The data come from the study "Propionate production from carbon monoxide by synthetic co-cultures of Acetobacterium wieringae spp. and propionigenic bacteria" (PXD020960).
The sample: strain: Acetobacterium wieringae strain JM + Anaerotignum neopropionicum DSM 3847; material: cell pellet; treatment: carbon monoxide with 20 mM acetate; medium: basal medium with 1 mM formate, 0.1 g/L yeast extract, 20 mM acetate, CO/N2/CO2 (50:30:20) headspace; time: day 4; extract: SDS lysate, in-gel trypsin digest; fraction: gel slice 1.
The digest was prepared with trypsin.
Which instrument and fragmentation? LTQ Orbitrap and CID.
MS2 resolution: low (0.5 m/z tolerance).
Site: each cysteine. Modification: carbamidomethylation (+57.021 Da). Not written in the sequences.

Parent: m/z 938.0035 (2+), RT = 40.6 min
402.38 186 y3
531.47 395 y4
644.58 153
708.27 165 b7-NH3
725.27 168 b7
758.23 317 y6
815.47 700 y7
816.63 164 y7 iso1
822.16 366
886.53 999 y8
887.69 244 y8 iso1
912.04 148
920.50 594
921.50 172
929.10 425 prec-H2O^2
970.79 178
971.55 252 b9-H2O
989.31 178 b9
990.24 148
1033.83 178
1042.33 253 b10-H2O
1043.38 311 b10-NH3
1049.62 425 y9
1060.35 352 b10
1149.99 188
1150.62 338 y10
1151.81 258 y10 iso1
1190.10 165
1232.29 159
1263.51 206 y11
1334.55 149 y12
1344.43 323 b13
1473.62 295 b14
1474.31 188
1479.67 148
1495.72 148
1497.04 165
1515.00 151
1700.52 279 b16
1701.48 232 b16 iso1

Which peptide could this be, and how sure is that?
IVNVDALTYAGNLENLR
Conf.: 99%

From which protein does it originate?
dTDP-glucose 4,6-dehydratase (rfbB, A0A5D0WV44, Acetobacterium wieringae), residues 30 to 46.

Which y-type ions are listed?
y3, y4, y6, y7, y8, y9, y10, y11 and y12.

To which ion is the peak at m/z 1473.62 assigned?
The peak at m/z 1473.62 comes from b14, that is, the first 14 residues (IVNVDALTYAGNLE), charge 1+.